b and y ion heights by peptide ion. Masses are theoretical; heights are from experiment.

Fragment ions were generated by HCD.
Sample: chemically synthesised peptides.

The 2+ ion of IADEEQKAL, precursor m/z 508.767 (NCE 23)
132.10 250 y1
185.13 999 b2
203.14 190 y2
300.16 210 b3
331.23 170 y3
407.70 170 b7++
416.71 80 y7++
443.22 519 b8++
452.22 80 y8++
459.29 140 y4
558.24 60 b5
588.34 160 y5
686.30 80 b6
717.38 140 y6
814.39 150 b7
832.40 969 y7
885.43 240 b8
903.44 509 y8

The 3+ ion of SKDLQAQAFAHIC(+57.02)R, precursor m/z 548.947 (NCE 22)
216.13 400 b2
537.27 400 y9++
601.30 200 y10++
657.84 200 y11++
715.35 999 y12++

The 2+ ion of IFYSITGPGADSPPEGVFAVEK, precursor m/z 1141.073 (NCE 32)
147.11 120 y1
261.16 589 b2
276.16 180 y2
375.22 170 y3
424.22 150 b3
446.26 160 y4
511.26 250 b4
593.33 310 y5
624.34 30 b5
692.40 60 y6
725.39 70 b6
749.42 210 y7
750.37 210 y15++
778.88 70 y16++
782.41 60 b7
829.41 50 y17++
878.46 30 y8
975.51 190 y9
1072.57 999 y10
1159.60 559 y11
1274.63 260 y12
1345.66 110 y13
1402.68 100 y14
1403.68 50 b14
1499.74 529 y15
1556.76 450 y16
1657.81 350 y17
1770.89 30 y18

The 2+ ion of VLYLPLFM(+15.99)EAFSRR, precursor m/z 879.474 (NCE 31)
175.12 250 y1
213.16 583 b2
376.22 999 b3
489.31 83 b4
635.32 250 y10++
636.36 166 y5
1269.64 166 y10

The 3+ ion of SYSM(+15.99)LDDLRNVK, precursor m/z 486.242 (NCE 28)
147.11 60 y1
251.10 110 b2
315.21 200 y5++
338.13 10 b3
372.72 20 y6++
430.24 30 y7++
486.78 170 y8++
560.29 90 y9++
603.81 999 y10++
629.41 30 y5
685.34 50 y11++
744.44 20 y6
859.46 30 y7
972.55 50 y8

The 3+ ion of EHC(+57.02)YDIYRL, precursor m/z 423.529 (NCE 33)
132.10 50 y1
267.11 280 b2
288.20 140 y2
427.14 230 b3
451.27 999 y3
564.35 280 y4
590.20 40 b4
679.38 80 y5
705.23 110 b5

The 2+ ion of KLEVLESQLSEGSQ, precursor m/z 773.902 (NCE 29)
147.08 999 y1
234.11 500 y2
242.19 40 b2
291.13 340 y3
371.23 100 b3
420.17 170 y4
464.26 20 b8++
470.30 180 b4
507.20 260 y5
520.80 20 b9++
564.32 40 b10++
583.38 230 b5
620.29 100 y6
628.84 20 b11++
657.35 50 b12++
700.87 20 b13++
712.42 250 b6
748.35 30 y7
799.46 110 b7
835.38 60 y8
927.51 220 b8
964.42 30 y9
1040.60 320 b9
1077.51 20 y10
1127.63 160 b10
1256.67 170 b11
1313.69 90 b12
1400.73 90 b13

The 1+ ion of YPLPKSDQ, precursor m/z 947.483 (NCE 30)
147.08 80 y1
261.12 270 b2
471.26 100 b4
574.28 999 y5
687.37 509 y6
784.42 80 y7
801.41 150 b7

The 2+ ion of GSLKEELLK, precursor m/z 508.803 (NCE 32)
145.06 110 b2
147.11 999 y1
258.14 60 b3
260.20 350 y2
322.67 10 b6++
373.28 150 y3
379.21 10 b7++
380.23 260 y6++
386.24 70 b4
436.78 420 y7++
480.29 280 y8++
502.32 190 y4
515.28 140 b5
631.37 759 y5
644.33 400 b6
757.41 599 b7
759.46 809 y6
870.49 220 b8
872.55 200 y7

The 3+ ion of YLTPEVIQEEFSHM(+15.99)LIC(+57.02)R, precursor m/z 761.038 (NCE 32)
175.12 160 y1
277.15 999 b2
335.15 190 y2
378.20 270 b3
448.23 140 y3
540.26 50 y8++
561.32 200 y4
669.30 140 y10++
708.35 160 y5
733.33 220 y11++
789.87 589 y12++
839.41 460 y13++
845.41 180 y6
903.93 330 y14++
932.44 190 y7
952.46 989 y15++
1002.98 370 y16++
1059.52 70 y17++
1079.51 180 y8
1208.56 180 y9
1337.60 210 y10
1465.66 180 y11

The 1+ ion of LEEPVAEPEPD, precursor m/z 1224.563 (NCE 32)
134.04 30 y1
231.10 999 y2
243.13 150 b2
360.14 30 y3
372.18 130 b3
457.19 230 y4
469.23 60 b4
568.30 40 b5
586.24 20 y5
639.33 150 b6
768.38 80 b7
853.39 30 y8
994.47 10 b9

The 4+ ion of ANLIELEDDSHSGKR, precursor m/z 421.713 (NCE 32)
175.12 420 y1
186.09 859 b2
224.14 20 y4++
292.67 370 y5++
299.17 799 b3
301.14 30 y8+++
303.21 50 y2
336.18 549 y6++
344.16 20 y9+++
360.24 280 y3
393.70 470 y7++
412.26 190 b4
447.27 889 y4
451.21 999 y8++
515.73 679 y9++
541.30 120 b5
572.27 290 y10++
584.33 350 y5
619.29 40 b11++
636.79 130 y11++
671.36 260 y6
693.34 40 y12++
786.39 130 y7
901.41 170 y8
1030.45 100 y9
1143.54 30 y10